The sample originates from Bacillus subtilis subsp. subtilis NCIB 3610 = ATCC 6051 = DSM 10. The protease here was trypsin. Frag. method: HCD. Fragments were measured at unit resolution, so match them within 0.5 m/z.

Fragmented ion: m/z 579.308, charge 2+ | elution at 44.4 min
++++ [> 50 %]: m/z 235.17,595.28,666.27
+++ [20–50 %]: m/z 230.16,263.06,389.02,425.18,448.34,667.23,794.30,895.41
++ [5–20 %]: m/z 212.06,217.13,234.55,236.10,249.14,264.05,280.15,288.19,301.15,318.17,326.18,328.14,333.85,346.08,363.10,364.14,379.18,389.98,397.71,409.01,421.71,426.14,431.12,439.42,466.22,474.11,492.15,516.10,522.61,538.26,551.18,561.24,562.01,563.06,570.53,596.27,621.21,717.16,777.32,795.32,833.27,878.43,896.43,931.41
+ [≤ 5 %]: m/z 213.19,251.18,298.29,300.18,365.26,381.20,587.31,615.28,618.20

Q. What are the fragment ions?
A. 235.17 is a2 | 263.06 is b2 | 288.19 is y2 | 298.29 is y5^2 | 346.08 is b3-18 | 364.14 is b3 | 365.26 is b3 M+1 | 397.71 is y7^2 | 425.18 is y3 | 426.14 is y3 M+1 | 448.34 is y8^2 | 474.11 is b4-18 | 492.15 is b4 | 538.26 is y4 | 570.53 is precursor-18^2 | 595.28 is y5 | 596.27 is y5 M+1 | 666.27 is y6 | 667.23 is y6 M+1 | 777.32 is y7-17 | 794.30 is y7 | 795.32 is y7 M+1 | 878.43 is y8-17 | 895.41 is y8 | 896.43 is y8 M+1

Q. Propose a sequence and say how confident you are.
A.
1) DFTQAGLHLR (99%)

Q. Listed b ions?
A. b2, b3 and b4.